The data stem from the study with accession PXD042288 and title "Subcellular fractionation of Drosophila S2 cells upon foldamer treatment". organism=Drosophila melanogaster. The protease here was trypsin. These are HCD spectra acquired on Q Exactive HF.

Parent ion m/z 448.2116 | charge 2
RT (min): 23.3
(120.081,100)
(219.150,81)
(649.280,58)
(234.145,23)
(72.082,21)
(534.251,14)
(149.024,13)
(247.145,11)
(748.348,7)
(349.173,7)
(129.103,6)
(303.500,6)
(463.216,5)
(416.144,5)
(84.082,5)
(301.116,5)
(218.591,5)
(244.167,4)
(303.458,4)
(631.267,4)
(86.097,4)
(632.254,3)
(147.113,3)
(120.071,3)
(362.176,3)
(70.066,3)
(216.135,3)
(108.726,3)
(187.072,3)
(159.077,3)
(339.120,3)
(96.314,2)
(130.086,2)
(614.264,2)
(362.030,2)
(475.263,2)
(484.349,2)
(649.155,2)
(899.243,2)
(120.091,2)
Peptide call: FVDANDSK
Conf.: confident
PTMs: none
Calculated monoisotopic mass: 894.4083 Da
Precursor mass error: +0.4 ppm
Backbone bonds with an ion: 7 of 7
Taxon: Drosophila melanogaster
Order not shown by the fragments: none
Peak annotations:
(120.081,100) (Imm-F)
(219.150,81) (a2)
(649.280,58) (y6)
(234.145,23) (y2)
(72.082,21) (Imm-V)
(534.251,14) (y5)
(149.024,13) (?)
(247.145,11) (b2)
(748.348,7) (y7)
(349.173,7) (y3)
(129.103,6) (y1-H2O)
(303.500,6) (?)
(463.216,5) (y4)
(416.144,5) (internal DAND)
(84.082,5) (Imm-K-NH3)
(301.116,5) (internal DAN)
(218.591,5) (?)
(244.167,4) (?)
(303.458,4) (?)
(631.267,4) (y6-H2O)
(86.097,4) (?)
(632.254,3) (y6-NH3)
(147.113,3) (y1)
(120.071,3) (?)
(362.176,3) (b3)
(70.066,3) (?)
(216.135,3) (y2-H2O)
(108.726,3) (?)
(187.072,3) (internal DA)
(159.077,3) (internal DA-CO)
(339.120,3) (?)
(96.314,2) (?)
(130.086,2) (y1-NH3)
(614.264,2) (?)
(362.030,2) (?)
(475.263,2) (?)
(484.349,2) (?)
(649.155,2) (?)
(899.243,2) (?)
(120.091,2) (?)